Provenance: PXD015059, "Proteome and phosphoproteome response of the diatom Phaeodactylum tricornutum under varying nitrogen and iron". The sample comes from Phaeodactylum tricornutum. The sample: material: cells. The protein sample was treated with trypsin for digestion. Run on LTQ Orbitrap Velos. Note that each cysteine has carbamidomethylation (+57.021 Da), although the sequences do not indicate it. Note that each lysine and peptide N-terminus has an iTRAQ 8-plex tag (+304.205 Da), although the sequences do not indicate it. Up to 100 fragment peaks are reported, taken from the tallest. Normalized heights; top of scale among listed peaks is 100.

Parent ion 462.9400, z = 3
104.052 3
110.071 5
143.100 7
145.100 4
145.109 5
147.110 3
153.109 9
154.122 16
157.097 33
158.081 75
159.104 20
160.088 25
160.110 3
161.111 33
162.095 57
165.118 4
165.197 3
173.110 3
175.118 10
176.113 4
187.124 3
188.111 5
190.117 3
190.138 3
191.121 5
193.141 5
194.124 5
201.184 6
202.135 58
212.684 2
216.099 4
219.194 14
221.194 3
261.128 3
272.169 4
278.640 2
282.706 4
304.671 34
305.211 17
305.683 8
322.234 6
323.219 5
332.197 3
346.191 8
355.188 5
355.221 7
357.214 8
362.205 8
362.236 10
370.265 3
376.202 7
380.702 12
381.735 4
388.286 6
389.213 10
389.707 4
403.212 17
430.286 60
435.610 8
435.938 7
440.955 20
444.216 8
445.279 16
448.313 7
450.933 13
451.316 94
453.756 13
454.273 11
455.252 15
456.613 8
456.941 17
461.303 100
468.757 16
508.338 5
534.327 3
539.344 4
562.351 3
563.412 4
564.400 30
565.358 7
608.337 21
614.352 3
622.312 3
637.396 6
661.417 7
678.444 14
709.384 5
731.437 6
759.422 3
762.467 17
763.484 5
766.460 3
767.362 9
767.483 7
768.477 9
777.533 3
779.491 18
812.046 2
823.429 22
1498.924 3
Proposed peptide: GVM[+15.9949]TNLK (confidence 90%)
Mods: oxidation on M3; Formula: C46[13C]14H107N15[15N]2O17S; Calculated mass: 1385.8162 Da; Error: -13.0 ppm; Intensity explained: 31%; Backbone bonds with an ion: 6 of 6; From protein: Small ribosomal subunit protein uS8c (rps8, A0T0J2); Location: 111-117; Measured neutral mass: 1385.798 Da
Labelled peaks: b2 461.303 | y1 451.316 | y2 564.400 | b5 823.429 | b3 608.337 | y4 779.491 | precursor-H2O^3 456.941 | y4-NH3 762.467 | intact tag 305.211 | y5-NH3^2 455.252 | y3 678.444 | b1 362.236 | y3-NH3 661.417 | b4 709.384 | y2^2 282.706 | y4-NH3^2 381.735 | imm. M 104.052